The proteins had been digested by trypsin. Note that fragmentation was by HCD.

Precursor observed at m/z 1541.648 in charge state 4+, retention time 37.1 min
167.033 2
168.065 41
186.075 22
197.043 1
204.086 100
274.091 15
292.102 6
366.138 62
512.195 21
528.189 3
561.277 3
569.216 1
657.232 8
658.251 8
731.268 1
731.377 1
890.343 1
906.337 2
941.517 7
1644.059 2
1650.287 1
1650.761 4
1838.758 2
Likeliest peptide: no confident match
Observed mass: 6162.563 Da